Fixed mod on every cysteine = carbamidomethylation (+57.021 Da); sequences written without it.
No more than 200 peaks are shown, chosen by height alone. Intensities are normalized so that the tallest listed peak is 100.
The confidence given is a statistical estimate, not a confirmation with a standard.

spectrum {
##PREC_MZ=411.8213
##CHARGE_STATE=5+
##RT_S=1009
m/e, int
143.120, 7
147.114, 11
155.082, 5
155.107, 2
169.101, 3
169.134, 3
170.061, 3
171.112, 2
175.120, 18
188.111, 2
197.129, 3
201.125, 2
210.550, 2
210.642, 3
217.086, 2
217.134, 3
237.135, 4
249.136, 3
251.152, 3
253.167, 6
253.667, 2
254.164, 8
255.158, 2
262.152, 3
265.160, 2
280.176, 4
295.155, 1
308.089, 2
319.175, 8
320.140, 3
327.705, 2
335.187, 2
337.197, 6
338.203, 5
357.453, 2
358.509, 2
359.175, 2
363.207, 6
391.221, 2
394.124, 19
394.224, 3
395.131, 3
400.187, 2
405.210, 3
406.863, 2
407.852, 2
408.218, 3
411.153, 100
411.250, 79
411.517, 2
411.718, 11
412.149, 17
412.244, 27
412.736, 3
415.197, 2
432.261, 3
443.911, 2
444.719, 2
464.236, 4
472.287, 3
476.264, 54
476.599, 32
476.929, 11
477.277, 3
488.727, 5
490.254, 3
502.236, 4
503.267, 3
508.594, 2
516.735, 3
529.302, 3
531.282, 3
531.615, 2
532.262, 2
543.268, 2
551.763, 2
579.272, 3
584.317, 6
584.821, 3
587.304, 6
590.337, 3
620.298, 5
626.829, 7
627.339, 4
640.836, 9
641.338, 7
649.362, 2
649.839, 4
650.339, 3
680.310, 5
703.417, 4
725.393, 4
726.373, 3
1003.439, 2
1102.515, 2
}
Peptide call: K(me)HGPVGLLHVDAHTDTTDK
Estimated probability: 90%
Other contenders: none
Modifications: methylation on K1 | Chemical formula: C89H143N27O29 | Monoisotopic mass: 2054.0545 Da | Mass error: +7.6 ppm | Bonds covered: 10 of 18 | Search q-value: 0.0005 | From protein: Guanidino acid hydrolase, mitochondrial (AGMAT, Q9BSE5) | Species: Homo sapiens | Measured neutral mass: 2054.070 Da | Order taken from the database: K1-H2, P4-G6, L8-H9, D11-H13, T16-D18
Labelled peaks: {"147.114": "y1", "169.101": "b3^2", "280.176": "b2", "337.197": "b3", "400.187": "y7-H2O^2", "408.218": "precursor-H2O^5", "464.236": "y4", "531.282": "b15^3", "531.615": "b15^3 M+1", "551.763": "y10^2", "579.272": "y5", "590.337": "b6", "680.310": "y6", "703.417": "b7", "1003.439": "y9", "1102.515": "y10"}

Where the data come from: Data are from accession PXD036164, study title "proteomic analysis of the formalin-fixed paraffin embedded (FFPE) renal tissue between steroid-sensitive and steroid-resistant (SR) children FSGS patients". Biological source: Homo sapiens. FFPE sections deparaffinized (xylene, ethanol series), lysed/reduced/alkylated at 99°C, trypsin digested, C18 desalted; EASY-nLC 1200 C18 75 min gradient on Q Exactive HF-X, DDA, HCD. Enzyme used for proteolysis: trypsin. How were the ions fragmented? By HCD.